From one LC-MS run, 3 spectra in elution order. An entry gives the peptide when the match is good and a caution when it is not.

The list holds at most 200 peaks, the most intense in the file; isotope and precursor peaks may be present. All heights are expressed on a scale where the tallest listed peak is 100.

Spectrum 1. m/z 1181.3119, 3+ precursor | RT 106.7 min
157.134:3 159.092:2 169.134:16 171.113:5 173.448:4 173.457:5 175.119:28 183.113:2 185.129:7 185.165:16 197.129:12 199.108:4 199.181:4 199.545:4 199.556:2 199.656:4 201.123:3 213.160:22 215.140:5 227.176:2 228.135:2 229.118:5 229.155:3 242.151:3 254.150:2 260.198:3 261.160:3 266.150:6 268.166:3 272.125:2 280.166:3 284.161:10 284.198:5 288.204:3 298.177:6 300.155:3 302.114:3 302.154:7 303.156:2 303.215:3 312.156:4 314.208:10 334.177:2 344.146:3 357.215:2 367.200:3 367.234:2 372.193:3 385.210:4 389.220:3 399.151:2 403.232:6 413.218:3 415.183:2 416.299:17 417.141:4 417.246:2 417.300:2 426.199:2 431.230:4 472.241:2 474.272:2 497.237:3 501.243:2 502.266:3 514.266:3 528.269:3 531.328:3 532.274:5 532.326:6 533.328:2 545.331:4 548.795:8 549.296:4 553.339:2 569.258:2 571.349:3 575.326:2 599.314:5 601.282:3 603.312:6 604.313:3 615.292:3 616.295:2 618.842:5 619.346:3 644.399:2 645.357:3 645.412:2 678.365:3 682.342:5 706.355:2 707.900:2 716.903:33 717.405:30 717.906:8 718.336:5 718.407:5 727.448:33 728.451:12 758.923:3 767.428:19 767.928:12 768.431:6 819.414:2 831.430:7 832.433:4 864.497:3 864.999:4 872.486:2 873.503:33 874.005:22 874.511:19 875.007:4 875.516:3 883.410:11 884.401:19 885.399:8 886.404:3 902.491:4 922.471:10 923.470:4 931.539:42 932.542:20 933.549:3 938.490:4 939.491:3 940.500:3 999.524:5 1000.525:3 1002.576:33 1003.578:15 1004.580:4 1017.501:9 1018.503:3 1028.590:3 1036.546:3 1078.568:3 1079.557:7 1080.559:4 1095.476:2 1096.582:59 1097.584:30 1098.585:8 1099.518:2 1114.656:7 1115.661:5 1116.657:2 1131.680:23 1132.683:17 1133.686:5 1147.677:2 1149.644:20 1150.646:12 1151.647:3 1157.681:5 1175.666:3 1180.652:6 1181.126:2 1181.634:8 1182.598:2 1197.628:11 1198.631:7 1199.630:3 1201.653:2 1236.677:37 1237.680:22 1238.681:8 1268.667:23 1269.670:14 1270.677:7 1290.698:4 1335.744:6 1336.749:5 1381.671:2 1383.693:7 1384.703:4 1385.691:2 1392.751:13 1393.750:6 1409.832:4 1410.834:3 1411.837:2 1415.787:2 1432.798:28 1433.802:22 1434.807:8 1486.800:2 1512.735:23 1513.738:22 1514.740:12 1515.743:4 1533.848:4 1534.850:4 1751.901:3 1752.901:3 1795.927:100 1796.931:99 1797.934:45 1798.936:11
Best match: none found
Observed mass: 3540.914 Da

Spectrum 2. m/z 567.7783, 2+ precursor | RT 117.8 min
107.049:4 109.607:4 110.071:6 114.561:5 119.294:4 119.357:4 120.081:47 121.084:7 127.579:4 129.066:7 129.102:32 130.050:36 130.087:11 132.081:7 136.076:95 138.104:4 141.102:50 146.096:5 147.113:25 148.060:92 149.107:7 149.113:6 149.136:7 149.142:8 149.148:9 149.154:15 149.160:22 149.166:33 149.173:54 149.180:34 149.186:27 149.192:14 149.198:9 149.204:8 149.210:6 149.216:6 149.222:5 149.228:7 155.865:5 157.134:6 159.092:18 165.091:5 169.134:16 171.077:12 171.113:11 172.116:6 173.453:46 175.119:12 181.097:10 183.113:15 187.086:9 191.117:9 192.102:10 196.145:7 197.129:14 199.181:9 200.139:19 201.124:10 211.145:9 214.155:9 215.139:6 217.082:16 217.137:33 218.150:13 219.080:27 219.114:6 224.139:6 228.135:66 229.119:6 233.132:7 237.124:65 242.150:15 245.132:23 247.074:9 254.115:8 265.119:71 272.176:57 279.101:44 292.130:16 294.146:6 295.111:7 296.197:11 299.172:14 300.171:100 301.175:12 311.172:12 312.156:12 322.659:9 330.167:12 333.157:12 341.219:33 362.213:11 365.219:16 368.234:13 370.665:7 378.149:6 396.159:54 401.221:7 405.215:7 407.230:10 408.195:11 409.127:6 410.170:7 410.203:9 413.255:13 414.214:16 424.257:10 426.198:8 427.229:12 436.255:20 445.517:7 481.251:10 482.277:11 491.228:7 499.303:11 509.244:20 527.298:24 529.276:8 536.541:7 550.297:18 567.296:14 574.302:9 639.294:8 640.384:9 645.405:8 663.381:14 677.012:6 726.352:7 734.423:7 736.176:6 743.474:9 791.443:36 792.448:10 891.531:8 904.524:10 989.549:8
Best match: LWINLTDME [good, 90%]
Calculated mass: 1133.5427 Da
Source protein: Choline/ethanolamine kinase (HMPREF0397_0551, D5RBG6)
Location: 526-534
Protein's organism: Fusobacterium nucleatum
Observed mass: 1133.542 Da
Ion assignments: 130.050: y1-H2O, 148.060: y1, 159.092: W immonium, 272.176: a2, 279.101: y2, 300.171: b2, 301.175: b2+i, 413.255: b3, 499.303: a4, 527.298: b4, 640.384: b5
Probable second peptide in the scan: TYMLYQLGALNAFAK (3+, m/z 568.63): 147.113: y1, 218.150: y2, 265.119: b2, 365.219: y3, 396.159: b3, 436.255: y4, 509.244: b4, 550.297: y5, 663.381: y6, 734.423: y7, 791.443: y8, 904.524: y9

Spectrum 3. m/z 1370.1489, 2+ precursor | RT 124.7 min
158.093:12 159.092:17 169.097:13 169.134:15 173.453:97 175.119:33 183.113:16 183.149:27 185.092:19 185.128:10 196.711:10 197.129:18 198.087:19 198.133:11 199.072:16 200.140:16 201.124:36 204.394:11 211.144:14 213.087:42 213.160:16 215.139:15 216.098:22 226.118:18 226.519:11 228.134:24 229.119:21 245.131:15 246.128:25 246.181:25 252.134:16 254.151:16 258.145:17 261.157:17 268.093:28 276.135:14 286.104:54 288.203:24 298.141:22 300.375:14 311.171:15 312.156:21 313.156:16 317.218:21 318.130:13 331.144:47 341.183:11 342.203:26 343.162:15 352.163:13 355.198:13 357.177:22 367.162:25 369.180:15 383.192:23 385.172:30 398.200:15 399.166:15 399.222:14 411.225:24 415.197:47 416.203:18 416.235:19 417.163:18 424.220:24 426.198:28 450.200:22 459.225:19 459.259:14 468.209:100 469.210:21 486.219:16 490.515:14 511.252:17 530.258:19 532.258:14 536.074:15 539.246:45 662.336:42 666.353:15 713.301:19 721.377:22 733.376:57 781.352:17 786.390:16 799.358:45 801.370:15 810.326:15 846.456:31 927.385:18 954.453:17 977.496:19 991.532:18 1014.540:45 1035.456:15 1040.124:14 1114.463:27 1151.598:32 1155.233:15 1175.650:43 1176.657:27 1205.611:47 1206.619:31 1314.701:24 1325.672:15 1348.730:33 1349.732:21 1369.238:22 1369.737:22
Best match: none found
Observed mass: 2738.283 Da

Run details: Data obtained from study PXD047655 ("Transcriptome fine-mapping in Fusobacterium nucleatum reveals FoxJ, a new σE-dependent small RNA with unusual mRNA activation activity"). The biological source of the sample is Fusobacterium nucleatum subsp. nucleatum ATCC 23726. Gel band excision with in-gel trypsin digestion, or reduction/alkylation, acetone precipitation, Lys-C/trypsin digestion of total protein; nanoLC-MS/MS on Orbitrap Fusion ETD with EASY-nLC 1000; MaxQuant label-free quantification. Experimental condition: strain: ATCC 23726; material: cells; genome: NZ_CP028109.1. Proteolysis was carried out with trypsin. How were the spectra acquired? On Orbitrap Fusion, using HCD.